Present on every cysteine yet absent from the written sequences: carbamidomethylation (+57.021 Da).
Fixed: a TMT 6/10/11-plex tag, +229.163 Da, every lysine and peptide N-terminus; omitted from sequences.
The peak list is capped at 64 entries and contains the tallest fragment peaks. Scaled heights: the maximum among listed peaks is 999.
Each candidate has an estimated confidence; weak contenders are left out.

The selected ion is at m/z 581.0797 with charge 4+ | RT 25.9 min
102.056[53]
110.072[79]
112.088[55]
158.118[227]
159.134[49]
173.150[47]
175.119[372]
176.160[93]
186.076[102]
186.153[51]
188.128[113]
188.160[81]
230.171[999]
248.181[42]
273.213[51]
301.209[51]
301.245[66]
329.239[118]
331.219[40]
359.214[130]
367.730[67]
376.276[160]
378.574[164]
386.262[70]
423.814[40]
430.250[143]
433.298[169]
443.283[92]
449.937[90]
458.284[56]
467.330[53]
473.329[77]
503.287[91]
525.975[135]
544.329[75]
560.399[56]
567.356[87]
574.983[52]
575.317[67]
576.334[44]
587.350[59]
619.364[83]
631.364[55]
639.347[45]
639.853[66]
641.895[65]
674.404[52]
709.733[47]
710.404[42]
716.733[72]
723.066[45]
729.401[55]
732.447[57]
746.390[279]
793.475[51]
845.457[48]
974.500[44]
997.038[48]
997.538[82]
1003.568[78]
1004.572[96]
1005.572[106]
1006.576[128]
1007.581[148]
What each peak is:
175.12 y1 +R
567.36 y5++
378.57 y5+++
674.40 y7++ +VN(deam)
449.94 y7+++
525.98 y9+++ +VE
997.04 y14++
329.24 b1 +V
386.26 b2 +G
443.28 b3 +G
544.33 b4 +T
631.36 b5 +S
746.39 b6 +D
845.46 b7 +V
974.50 b8 +E
1007.58 b13-H2O++
301.25 a1
102.06 immonium E
112.09 immonium R-NH3
230.17 whole tag
997.54 y14++ M+1
First choice: VGGTSDVEVN(deam)EKKDR, 0.95
Calculated mass: 2320.2843 Da
Bonds covered: 10 of 14
Source protein: 60 kDa heat shock protein, mitochondrial (Hspd1, P63038)
Residues: 406-420
Protein's organism: Mus musculus
Precursor neutral mass: 2320.290 Da
Residues the ladder does not order: V9-N10, E11-D14

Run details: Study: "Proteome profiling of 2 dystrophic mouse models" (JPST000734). The analysed material came from Mus musculus. Sample details: strain: C57BL/6 background; material: tibialis anterior muscle; health: mixed: healthy and Duchenne muscular dystrophy models; time: 80 weeks of age; multiplexed genotypes: wild type, mdx, mdx52 (3 mice each); fraction: IEF fraction 48. Digestion protease: trypsin. Instrument: Q Exactive (fragmentation by HCD).